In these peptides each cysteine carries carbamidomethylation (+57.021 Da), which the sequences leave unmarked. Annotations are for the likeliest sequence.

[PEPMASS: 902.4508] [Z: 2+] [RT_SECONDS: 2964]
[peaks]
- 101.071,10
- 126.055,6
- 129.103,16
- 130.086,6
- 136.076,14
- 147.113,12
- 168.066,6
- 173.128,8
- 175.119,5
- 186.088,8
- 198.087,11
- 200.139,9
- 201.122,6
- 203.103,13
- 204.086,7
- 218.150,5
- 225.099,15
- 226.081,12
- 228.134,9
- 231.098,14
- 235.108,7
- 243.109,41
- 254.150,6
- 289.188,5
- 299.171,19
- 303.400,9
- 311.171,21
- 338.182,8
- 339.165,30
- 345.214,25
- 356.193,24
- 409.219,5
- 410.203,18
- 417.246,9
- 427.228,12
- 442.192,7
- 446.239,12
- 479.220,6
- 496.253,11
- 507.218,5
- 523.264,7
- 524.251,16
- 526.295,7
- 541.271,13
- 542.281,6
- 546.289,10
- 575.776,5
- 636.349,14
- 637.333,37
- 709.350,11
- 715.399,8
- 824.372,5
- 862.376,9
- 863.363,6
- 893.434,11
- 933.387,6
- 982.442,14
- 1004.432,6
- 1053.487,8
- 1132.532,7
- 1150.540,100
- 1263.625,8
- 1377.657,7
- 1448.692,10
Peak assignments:
  147.11 y1+ +K
  218.15 y2+ +A
  289.19 y3+ +A
  417.25 y4+ +Q
  546.29 y5+ +E
  709.35 y6+ +Y
  824.37 y7+ +D
  982.44 y9+ +GT
  1053.49 y10+ +A
  1150.54 y11+ +P
  575.78 y11++
  1263.63 y12+ +L
  1377.66 y13+ +N
  1448.69 y14+ +A
  243.11 b2+ +QN
  356.19 b3+ +I
  427.23 b4+ +A
  541.27 b5+ +N
  129.10 y1-H2O+
  130.09 y1-NH3+
  200.14 y2-H2O+
  201.12 y2-NH3+
  1132.53 y11-H2O+
  225.10 b2-H2O+
  226.08 b2-NH3+
  338.18 b3-H2O+
  339.17 b3-NH3+
  409.22 b4-H2O+
  410.20 b4-NH3+
  523.26 b5-H2O+
  524.25 b5-NH3+
  636.35 b6-H2O+
  637.33 b6-NH3+
  101.07 a1+
  893.43 precursor-H2O++
  186.09 int AN
  228.13 int NI
  299.17 int NIA
  442.19 int PAGTD
  136.08 immonium Y
Best hit: QNIANLPAGTDYEQAAK
Match confidence: firm
Chemical formula: C77H122N22O28 | Calculated mass: 1802.8799 Da | Cleavages seen: 14 of 16 | Measured neutral mass: 1802.887 Da | Stretches of unproven order: Q1-N2, G9-T10

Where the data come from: Proteins were digested with trypsin. Dissociation method: HCD.